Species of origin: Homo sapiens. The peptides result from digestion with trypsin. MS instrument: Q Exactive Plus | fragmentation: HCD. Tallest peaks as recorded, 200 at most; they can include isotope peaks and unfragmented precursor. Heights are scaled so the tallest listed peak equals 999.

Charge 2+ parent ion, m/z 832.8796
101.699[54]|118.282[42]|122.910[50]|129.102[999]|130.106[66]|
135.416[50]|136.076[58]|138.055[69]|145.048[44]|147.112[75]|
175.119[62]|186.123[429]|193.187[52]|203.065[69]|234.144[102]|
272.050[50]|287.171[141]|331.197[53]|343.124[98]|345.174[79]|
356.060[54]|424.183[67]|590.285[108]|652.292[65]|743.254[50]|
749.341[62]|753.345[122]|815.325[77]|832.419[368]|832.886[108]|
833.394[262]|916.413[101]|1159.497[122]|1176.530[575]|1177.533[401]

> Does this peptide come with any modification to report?
No, none to report.

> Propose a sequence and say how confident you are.
SDTGKPYYYNNQSK
Probability correct: 0.99
Other candidates: none in contention

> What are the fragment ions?
129.102,y1-H2O
1176.530,y9
186.123,internal-GK
1177.533,y9 iso1
287.171,internal-TGK
1159.497,y9-NH3
753.345,y6
590.285,y5
234.144,y2
916.413,y7
343.124,b4-H2O
345.174,y3-NH3
147.112,y1
203.065,b2
424.183,internal-PYY
130.106,y1-H2O iso1
749.341,b7
136.076,immonium Y

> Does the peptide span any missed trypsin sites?
None present.

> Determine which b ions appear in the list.
b2 and b7.

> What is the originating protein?
Pre-mRNA-processing factor 40 homolog B (PRPF40B, Q6NWY9), residues 144 to 157.

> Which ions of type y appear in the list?
y1, y2, y5, y6, y7 and y9.